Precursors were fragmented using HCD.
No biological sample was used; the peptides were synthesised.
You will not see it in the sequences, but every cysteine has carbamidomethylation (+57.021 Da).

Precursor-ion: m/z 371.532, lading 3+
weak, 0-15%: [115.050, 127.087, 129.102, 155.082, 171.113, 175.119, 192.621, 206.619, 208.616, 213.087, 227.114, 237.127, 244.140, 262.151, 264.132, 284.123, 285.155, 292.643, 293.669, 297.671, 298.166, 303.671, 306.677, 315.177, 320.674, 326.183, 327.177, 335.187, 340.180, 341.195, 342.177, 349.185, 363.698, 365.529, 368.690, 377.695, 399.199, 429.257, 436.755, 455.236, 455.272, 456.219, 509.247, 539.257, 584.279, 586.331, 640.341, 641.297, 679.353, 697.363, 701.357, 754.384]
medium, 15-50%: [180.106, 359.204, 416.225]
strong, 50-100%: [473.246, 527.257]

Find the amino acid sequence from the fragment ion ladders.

The precursor has m/z 371.532 and charge 3+, which gives a neutral mass of 1111.574 Da.

Series: y; read from: C-terminus; start: water plus a proton (19.018):
y1 175.119: +156.101 = R
y2 262.151: +87.032 = S
y3 359.204: +97.053 = P
y4 416.225: +57.021 = G
y5 473.246: +57.021 = G
y6 586.331: +113.085 = L/I
y7 701.357: +115.026 = D
How far from the last y ion to MH+? 411.22 = a stretch that the mass alone does not identify

b-ion ladder, read starting at the N-terminus, from a single proton (1.007):
b2 244.140: +243.133 = possibly D + K, or R + S (order not shown)
b3 315.177: +71.037 = A
b5 527.257: +212.080 = possibly D + P (order not shown)
b6 640.341: +113.084 = L/I
b7 697.363: +57.022 = G
b8 754.384: +57.021 = G
Interval from the last b ion to the full peptide (MH+ less H2O): 340.19 = a stretch that the mass alone does not identify

Between the cleavages of b 315.177 and y 701.357, by the precursor mass: 97.05 = P

These singly charged ions give only part of the sequence: [243.133]APDLGGPSR. I and L are not distinguished.

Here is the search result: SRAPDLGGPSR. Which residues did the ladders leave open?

243.133 Da is SR, whose residues add up to 243.133.
Total: 1111.573 Da calculated, 1111.574 Da from the precursor.

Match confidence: 0.99
Peak labels:
115.050	internal GG
127.087	internal GP-CO
155.082	internal GP
171.113	internal LG
175.119	y1
180.106	y3++
206.619	b4++
208.616	y4++
213.087	internal PD
227.114	b2-NH3
237.127	y5++
244.140	b2
262.151	y2
264.132	b5++
284.123	internal APD
285.155	y6-NH3++
293.669	y6++
315.177	b3
320.674	b6++
340.180	b7-H2O++
341.195	y3-H2O
342.177	y3-NH3
349.185	b7++
359.204	y3
365.529	precursor-H2O+++
368.690	b8-H2O++
377.695	b8++
399.199	y4-NH3
416.225	y4
455.236	y5-H2O
456.219	y5-NH3
473.246	y5
509.247	b5-H2O
527.257	b5
586.331	y6
640.341	b6
679.353	b7-H2O
697.363	b7
701.357	y7
754.384	b8